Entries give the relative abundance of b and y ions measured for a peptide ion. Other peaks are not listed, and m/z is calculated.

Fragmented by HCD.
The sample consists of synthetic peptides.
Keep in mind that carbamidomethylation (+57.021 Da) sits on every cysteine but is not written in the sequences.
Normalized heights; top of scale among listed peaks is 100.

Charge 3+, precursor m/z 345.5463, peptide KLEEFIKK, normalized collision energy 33
138.108 1 y2 2+
147.113 57 y1
194.650 9 y3 2+
242.186 44 b2
268.184 18 y4 2+
275.208 100 y2
332.705 1 y5 2+
371.229 11 b3
388.292 32 y3
397.226 2 y6 2+
444.763 1 b7 2+
453.768 10 y7 2+
500.271 7 b4
535.360 16 y4
647.340 4 b5
664.403 19 y5
760.424 1 b6
793.445 21 y6

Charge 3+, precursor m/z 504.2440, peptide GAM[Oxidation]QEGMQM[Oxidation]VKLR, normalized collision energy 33
129.066 23 b2
175.119 42 y1
258.187 2 y4 2+
276.101 53 b3
288.203 31 y2
331.705 10 y5 2+
395.734 16 y6 2+
404.160 3 b4
416.298 39 y3
461.254 16 y7 2+
489.765 100 y8 2+
515.366 31 y4
533.202 3 b5
554.286 67 y9 2+
618.315 32 y10 2+
662.402 21 y5
691.833 18 y11 2+
790.460 17 y6
921.501 3 y7
978.522 13 y8
1107.565 4 y9

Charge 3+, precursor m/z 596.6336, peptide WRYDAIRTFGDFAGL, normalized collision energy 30
132.102 37 y1
189.123 52 y2
260.160 4 y3
343.188 3 b2
481.254 2 b7 2+
506.251 1 b3
531.778 1 b8 2+
621.278 6 b4
633.823 2 b10 2+
691.336 100 b11 2+
764.870 58 b12 2+
800.389 70 b13 2+
805.399 1 b6
828.900 68 b14 2+